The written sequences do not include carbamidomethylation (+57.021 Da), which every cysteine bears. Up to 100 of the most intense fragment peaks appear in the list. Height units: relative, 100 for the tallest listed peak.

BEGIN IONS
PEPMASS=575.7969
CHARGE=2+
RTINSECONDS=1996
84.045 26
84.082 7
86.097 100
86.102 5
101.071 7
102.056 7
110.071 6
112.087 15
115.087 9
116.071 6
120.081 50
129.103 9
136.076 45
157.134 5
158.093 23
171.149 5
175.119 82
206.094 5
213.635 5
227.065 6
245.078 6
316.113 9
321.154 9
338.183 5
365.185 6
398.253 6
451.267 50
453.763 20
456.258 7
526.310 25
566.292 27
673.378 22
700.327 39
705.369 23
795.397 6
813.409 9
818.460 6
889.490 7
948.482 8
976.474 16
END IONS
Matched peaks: y1 (175.119) | y2 (338.183) | y3 (451.267) | y4 (566.292) | y7++ (453.763) | b2 (245.078) | b3 (316.113) | b6 (700.327) | b7 (813.409) | b8 (976.474) | y1-NH3 (158.093) | y2-NH3 (321.154) | y5-NH3 (705.369) | y6-NH3 (818.460) | y7-NH3 (889.490) | b2-H2O (227.065) | b7-H2O (795.397) | a1 (102.056) | a8 (948.482) | DALR internal (456.258) | immonium E-H2O (84.045) | immonium L/I (86.097) | immonium R-NH3 (112.087) | immonium Y (136.076)
Candidate sequences:
1. EDALRDIYR, firm, 99%
PTMs: none | Elemental formula: C49H79N15O17 | Theoretical neutral mass: 1149.5778 Da | Cleavages seen: 6 of 8 | Neutral mass: 1149.579 Da | Order taken from the database: E1-D2, L4-R5

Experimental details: Origin (species): Microbacterium sp. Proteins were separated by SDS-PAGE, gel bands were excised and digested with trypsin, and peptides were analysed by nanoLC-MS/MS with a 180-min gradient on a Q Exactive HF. Recorded for this sample: strain: HG3. Cleavage enzyme: trypsin. Source instrument: Q Exactive HF.